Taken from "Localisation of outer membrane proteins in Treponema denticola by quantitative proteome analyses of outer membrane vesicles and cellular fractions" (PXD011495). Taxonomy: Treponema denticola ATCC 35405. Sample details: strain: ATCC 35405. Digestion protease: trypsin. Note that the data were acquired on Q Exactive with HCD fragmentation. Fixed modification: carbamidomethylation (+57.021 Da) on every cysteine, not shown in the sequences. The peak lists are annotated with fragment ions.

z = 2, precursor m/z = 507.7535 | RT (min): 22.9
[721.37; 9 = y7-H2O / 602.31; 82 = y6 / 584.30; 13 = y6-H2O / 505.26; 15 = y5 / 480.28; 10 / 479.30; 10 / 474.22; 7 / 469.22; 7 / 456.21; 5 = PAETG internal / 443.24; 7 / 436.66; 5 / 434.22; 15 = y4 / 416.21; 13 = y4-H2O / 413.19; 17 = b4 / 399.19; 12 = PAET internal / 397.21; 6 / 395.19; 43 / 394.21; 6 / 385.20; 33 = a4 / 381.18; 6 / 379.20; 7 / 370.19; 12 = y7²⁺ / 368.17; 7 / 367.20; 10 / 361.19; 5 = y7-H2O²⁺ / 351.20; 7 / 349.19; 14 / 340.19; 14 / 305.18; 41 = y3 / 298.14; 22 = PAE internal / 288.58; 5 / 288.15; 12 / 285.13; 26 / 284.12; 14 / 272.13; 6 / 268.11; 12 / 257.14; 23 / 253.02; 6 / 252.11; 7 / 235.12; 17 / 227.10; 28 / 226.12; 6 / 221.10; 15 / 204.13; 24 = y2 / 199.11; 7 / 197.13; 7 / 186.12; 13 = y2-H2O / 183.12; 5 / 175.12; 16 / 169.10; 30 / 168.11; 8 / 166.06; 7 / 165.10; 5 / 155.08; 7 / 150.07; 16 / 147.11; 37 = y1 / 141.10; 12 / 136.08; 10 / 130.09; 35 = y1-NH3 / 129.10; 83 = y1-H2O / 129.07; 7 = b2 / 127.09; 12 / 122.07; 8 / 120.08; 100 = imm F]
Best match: GAFHPAETGK
Chance of being right: 0.99
Next best: none in contention
Mods: none
Precursor error: -0.6 ppm
Bonds covered: 8 of 9
Protein match: Metallo-beta-lactamase family protein (TDE_0462, Q73QI1)